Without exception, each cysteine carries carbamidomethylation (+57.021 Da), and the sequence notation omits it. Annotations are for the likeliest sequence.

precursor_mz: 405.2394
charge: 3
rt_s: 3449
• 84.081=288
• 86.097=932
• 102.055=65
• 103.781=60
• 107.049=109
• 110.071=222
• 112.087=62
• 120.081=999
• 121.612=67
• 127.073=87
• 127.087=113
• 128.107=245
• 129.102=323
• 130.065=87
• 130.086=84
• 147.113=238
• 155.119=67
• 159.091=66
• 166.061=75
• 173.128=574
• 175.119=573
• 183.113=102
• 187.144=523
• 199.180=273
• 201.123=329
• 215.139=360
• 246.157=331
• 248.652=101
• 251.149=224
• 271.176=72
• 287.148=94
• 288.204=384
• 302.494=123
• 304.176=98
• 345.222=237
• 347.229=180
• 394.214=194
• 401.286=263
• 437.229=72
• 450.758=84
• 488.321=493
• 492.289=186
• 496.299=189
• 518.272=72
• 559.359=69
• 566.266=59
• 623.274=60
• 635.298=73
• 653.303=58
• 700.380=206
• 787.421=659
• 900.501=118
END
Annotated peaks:
- 175.119: y1+ +R
- 288.204: y2+ +L
- 496.299: y4+ +HA
- 248.652: y4++
- 700.380: y6+ +GF
- 787.421: y7+ +S
- 394.214: y7++
- 900.501: y8+ +L
- 450.758: y8++
- 201.123: b2+ +VT
- 271.176: y2-NH3+
- 183.113: b2-H2O+
- 173.128: a2+
- 187.144: internal TL-CO
- 215.139: internal TL
- 86.097: immonium L/I
- 110.071: immonium H
- 112.087: immonium R-NH3
- 120.081: immonium F
Matches:
  VTLLSGFHALR - very strong
Formula: C56H92N16O14 | Calculated mass: 1212.6979 Da | Mass error: -1.3 ppm | Matched intensity: 58% | Cleavages seen: 7 of 10 | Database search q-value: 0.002 | Specificity: one end was not made by the enzyme

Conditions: The biological material was derived from Homo sapiens. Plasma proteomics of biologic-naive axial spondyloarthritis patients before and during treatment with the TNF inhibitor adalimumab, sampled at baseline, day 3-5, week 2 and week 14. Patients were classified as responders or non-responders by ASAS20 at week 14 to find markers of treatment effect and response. Sample conditions: material: depleted plasma; treatment: adalimumab; clinical group: axial spondyloarthritis, responder. Proteolysis was carried out with trypsin. Spectra were acquired on Q Exactive HF.